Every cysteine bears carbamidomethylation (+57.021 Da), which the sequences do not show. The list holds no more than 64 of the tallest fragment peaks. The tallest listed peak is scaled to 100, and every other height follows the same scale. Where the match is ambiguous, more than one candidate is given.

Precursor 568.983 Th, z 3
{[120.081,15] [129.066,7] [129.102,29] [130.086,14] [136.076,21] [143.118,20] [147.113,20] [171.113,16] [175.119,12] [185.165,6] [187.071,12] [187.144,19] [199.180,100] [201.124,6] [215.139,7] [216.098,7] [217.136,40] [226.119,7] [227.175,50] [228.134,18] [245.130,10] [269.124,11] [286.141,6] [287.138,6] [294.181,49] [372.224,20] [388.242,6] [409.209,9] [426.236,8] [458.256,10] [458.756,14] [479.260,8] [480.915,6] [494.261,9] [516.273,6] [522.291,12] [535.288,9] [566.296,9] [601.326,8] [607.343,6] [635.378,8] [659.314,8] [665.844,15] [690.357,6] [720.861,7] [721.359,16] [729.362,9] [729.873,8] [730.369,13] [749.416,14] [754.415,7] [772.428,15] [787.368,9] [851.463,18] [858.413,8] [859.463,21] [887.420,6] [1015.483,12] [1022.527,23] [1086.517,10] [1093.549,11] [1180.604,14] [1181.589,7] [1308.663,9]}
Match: LIVAGASAYSHIIDFK
P(correct): 0.99
PTMs: none | Elemental formula: C80H125N19O22 | Monoisotopic mass: 1703.9247 Da | Bond coverage: 13 of 15 | Protein match: Serine hydroxymethyltransferase (glyA, Q8DU67) | Species: Streptococcus mutans | Precursor neutral mass: 1703.927 Da
Matched peaks: imm. F at 120.08 | internal AG at 129.07 | y1-H2O at 129.10 | y1-NH3 at 130.09 | imm. Y at 136.08 | internal VA-CO at 143.12 | y1 at 147.11 | internal VA at 171.11 | a2 at 199.18 | internal GAS at 216.10 | b2 at 227.18 | internal VAG at 228.13 | y2 at 294.18 | y3 at 409.21 | internal HIID at 479.26 | y4 at 522.29 | y5 at 635.38 | y13(2+) at 690.36 | y6-H2O at 754.42 | y6 at 772.43 | y7 at 859.46 | y8 at 1022.53 | y9 at 1093.55 | y10 at 1180.60 | y12 at 1308.66

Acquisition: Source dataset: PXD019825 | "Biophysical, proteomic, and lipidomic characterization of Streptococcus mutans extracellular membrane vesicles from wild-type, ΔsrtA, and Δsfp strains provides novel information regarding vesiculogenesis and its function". Taxonomy: Streptococcus mutans serotype C. Sample conditions: material: cytoplasmic membrane; medium: Terleckyj defined medium; genotype: srtA deletion. enzyme=trypsin. Instrument for these spectra: Q Exactive HF.